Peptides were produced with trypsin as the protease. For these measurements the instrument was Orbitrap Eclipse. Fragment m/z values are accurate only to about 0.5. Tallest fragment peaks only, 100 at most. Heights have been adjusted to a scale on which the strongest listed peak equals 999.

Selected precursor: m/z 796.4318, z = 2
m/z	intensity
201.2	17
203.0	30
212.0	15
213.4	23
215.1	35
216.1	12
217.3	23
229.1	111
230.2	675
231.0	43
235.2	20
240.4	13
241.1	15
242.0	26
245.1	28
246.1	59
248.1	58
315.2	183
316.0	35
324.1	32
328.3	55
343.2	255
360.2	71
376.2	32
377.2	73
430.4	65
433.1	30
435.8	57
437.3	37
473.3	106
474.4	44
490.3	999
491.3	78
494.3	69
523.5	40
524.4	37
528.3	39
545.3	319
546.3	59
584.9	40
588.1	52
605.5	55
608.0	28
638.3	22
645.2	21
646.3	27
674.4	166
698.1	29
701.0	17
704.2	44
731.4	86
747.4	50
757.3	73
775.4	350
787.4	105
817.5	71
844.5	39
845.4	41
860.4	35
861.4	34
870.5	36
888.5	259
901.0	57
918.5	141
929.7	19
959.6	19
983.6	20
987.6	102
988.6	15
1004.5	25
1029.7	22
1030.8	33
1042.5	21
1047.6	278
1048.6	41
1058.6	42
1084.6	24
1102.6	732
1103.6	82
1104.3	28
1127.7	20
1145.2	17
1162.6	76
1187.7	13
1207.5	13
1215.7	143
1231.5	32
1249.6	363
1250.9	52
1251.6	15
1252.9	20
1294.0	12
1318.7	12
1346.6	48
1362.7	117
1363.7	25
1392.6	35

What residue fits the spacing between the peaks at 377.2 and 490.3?
The spacing comes out at 113.1. That corresponds to leucine or isoleucine (L/I), residue mass 113.1.

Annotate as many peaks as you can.
246.1,y2
377.2,y3
490.3,y4
605.5,y5
817.5,y7
918.5,y8
1047.6,y9
1162.6,y10
1249.6,y11
343.2,b1
430.4,b2
545.3,b3
674.4,b4
775.4,b5
888.5,b6
987.6,b7
1102.6,b8
1215.7,b9
229.1,y2-NH3
360.2,y3-NH3
473.3,y4-NH3
1231.5,y11-H2O
757.3,b5-H2O
870.5,b6-H2O
1084.6,b8-H2O
315.2,a1
646.3,a4
747.4,a5
787.4,parent-H2O++
474.4,y4-NH3 isotope
491.3,y4 isotope
546.3,b3 isotope
988.6,b7 isotope
1048.6,y9 isotope
1103.6,b8 isotope

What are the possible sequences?
(tmt)-LSDETLVDIMAR
Reliability: 99%

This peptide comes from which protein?
Hexokinase HKDC1 (Hkdc1, Q91W97), residues 31 to 42.

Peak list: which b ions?
b1, b2, b3, b4, b5, b6, b7, b8 and b9.

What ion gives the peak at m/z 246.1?
That's y2 at m/z 246.1, in other words the last 2 residues (AR), charge 1+.

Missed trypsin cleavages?
No.